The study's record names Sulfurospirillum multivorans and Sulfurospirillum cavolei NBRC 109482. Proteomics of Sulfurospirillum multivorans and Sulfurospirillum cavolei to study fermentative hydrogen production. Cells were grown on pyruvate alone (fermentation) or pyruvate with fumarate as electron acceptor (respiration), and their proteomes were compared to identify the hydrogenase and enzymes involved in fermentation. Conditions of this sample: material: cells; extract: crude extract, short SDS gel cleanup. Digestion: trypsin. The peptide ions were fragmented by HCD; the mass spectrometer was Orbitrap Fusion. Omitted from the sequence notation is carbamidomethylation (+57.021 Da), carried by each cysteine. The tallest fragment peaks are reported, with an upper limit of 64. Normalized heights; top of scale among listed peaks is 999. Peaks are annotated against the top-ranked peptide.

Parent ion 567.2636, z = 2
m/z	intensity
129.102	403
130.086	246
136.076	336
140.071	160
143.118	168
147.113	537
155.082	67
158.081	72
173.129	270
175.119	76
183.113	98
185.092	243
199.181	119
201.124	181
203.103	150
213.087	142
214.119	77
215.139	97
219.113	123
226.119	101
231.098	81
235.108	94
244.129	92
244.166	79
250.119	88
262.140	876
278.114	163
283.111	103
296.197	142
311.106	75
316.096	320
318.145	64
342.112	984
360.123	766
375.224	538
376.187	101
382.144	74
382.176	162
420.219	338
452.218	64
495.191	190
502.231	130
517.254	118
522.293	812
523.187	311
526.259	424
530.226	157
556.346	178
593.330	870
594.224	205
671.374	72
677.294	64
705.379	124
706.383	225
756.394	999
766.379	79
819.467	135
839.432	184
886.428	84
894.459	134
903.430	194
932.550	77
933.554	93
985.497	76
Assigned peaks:
  147.113 y1 +K
  262.140 y2 +D
  375.224 y3 +L
  522.293 y4 +F
  593.330 y5 +A
  756.394 y6 +Y
  903.430 y7 +M[Oxidation]
  452.218 y7(2+)
  231.098 b2 +ET
  129.102 y1-H2O
  130.086 y1-NH3
  244.129 y2-H2O
  839.432 y7-CH4SO
  420.219 y7-CH4SO(2+)
  213.087 b2-H2O
  360.123 b3-H2O
  523.187 b4-H2O
  594.224 b5-H2O
  203.103 a2
  219.113 int(AF)
  235.108 int(YA)
  283.111 int(M[Oxidation]Y-CO)
  311.106 int(M[Oxidation]Y)
  376.187 int(FLD)
  382.144 int(M[Oxidation]YA)
  382.176 int(YAF)
  136.076 imm. Y
Best candidate: ETM[Oxidation]YAFLDK
Conf.: very high
PTMs: oxidation on M3
Calculated monoisotopic mass: 1132.5111 Da
Error: +1.4 ppm
Bond coverage: 7 of 8